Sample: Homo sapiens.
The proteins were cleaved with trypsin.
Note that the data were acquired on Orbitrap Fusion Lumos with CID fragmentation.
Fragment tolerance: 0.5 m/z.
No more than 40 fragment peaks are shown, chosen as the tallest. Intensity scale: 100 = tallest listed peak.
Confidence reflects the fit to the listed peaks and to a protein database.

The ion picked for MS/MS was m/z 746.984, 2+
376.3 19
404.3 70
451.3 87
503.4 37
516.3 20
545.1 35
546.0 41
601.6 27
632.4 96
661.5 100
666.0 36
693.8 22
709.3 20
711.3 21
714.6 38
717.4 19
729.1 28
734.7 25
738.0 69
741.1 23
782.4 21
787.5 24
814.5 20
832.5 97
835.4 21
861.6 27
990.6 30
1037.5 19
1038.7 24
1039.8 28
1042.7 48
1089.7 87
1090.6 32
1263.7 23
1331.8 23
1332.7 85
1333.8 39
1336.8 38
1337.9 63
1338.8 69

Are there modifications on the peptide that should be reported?
Reportable modification: yes; a TMTpro tag on the N-terminus and a TMTpro tag on K8.

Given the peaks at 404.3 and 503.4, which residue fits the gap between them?
gap=99.1; residue=valine (V); residue mass=99.1

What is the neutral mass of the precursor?
Result 1491.953 Da; calc: (m/z − 1.00728) × 2.

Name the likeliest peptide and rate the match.
(tmtpro)-VVELSPLK(tmtpro), probability 0.95

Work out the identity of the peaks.
376.3 a1; 404.3 b1; 451.3 y1; 503.4 b2; 632.4 b3; 661.5 y3; 738.0 precursor-H2O++; 814.5 b5-H2O; 832.5 b5; 861.6 y5; 990.6 y6; 1042.7 b7; 1089.7 y7; 1090.6 y7 isotope

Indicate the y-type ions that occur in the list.
y1, y3, y5, y6 and y7.